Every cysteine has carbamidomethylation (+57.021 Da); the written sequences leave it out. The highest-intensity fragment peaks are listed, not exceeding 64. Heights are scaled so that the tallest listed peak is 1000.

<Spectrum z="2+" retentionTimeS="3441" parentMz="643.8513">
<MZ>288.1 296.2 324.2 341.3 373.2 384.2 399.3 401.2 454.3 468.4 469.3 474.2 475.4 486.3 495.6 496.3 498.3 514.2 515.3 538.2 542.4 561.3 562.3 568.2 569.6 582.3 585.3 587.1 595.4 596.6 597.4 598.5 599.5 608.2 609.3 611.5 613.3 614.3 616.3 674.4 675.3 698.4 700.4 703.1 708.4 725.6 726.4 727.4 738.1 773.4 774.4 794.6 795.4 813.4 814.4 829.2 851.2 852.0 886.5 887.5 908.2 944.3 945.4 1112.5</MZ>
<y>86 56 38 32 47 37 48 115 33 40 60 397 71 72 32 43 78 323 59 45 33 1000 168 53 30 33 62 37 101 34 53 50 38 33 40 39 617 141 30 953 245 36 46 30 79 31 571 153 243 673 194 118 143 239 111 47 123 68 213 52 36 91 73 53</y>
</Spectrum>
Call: N(deam)GDLLVLSPTTR
Certainty: 0.98
Calculated monoisotopic mass: 1285.6878 Da
Precursor mass error: +0.2 ppm
Intensity explained: 78%
Observed mass: 1285.688 Da
Residues the ladder does not order: N1-D3, P9-T11
Assigned peaks: 288.1 is b3, 373.2 is a4, 384.2 is b4-17, 401.2 is b4, 474.2 is y4, 475.4 is y4 13C, 496.3 is b5-18, 514.2 is b5, 515.3 is b5 13C, 561.3 is y5, 562.3 is y5 13C, 585.3 is a6, 595.4 is b6-18, 613.3 is b6, 614.3 is b6 13C, 674.4 is y6, 675.3 is y6 13C, 698.4 is a7, 708.4 is b7-18, 726.4 is b7, 727.4 is b7 13C, 773.4 is y7, 774.4 is y7 13C, 795.4 is b8-18, 813.4 is b8, 814.4 is b8 13C, 886.5 is y8, 887.5 is y8 13C, 1112.5 is b11

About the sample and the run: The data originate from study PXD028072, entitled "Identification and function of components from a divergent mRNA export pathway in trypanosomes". Derived from Trypanosoma cruzi Dm28c. The sample: strain: Dm28c; treatment: pull-down bait TcSub2. The peptides result from digestion with trypsin. The data come from LTQ Orbitrap XL ETD. The fragment scans are low resolution (about ±0.5 m/z).